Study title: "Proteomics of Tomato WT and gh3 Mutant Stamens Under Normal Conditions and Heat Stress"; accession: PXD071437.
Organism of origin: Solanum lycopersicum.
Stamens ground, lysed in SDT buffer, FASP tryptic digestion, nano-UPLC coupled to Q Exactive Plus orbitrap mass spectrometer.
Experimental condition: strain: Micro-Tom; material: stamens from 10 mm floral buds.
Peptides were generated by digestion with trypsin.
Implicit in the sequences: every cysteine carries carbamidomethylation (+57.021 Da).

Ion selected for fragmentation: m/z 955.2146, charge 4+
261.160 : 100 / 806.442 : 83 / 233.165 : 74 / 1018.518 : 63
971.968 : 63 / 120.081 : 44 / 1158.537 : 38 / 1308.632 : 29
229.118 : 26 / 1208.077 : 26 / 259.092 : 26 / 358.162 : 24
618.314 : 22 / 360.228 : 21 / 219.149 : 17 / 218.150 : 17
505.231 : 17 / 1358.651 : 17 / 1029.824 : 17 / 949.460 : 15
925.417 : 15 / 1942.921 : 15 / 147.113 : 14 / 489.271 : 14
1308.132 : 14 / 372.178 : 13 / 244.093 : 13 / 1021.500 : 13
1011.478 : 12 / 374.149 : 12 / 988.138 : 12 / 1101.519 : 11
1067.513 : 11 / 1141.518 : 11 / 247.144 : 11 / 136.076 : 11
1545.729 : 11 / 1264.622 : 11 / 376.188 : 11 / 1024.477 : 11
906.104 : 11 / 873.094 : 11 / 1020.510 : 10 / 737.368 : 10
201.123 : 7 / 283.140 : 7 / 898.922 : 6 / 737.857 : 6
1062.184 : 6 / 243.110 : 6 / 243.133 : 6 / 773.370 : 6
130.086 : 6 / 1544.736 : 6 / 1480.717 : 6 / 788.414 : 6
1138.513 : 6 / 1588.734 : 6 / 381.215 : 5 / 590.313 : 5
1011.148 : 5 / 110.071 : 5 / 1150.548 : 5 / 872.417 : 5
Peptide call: IFVEELGANETSLVNCVPKEDFGGGHPDPNLTYAK
Estimated confidence: near certain
Competing matches: none found
Molecular formula: C169H257N43O56S | Calculated monoisotopic mass: 3816.8305 Da | Explained intensity: 85% | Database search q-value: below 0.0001 | Source protein: phosphoglucomutase (alpha-D-glucose-1,6-bisphosphate-dependent) (LOC101267885, A0A3Q7G087) | Residues: 241-275 | Organism: Solanum lycopersicum
Interpreted peaks: 110.07 (immonium H), 120.08 (immonium F), 130.09 (y1-NH3), 136.08 (immonium Y), 147.11 (y1), 201.12 (y2-NH3), 218.15 (y2), 219.15 (internal FV-CO), 229.12 (internal VE), 233.17 (a2), 243.11 (internal GAN), 243.13 (internal EL), 244.09 (internal NE), 247.14 (internal FV), 259.09 (internal EE), 261.16 (b2), 358.16 (internal VEE), 360.23 (b3), 372.18 (internal EEL), 374.15 (internal VNC), 376.19 (internal FVE), 381.22 (y3), 489.27 (b4), 505.23 (internal FVEE), 618.31 (b5), 737.37 (y14^2), 788.41 (b7), 806.44 (y7), 872.42 (y24^3), 906.10 (y25^3), 971.97 (y18^2), 1018.52 (y9), 1021.50 (y19^2), 1029.82 (y29^3), 1067.51 (y30^3), 1101.52 (y20^2), 1158.54 (y21^2), 1208.08 (y22^2), 1264.62 (y23^2), 1308.13 (y24^2), 1308.63 (y13-H2O), 1358.65 (y25^2), 1588.73 (y15), 1942.92 (y18)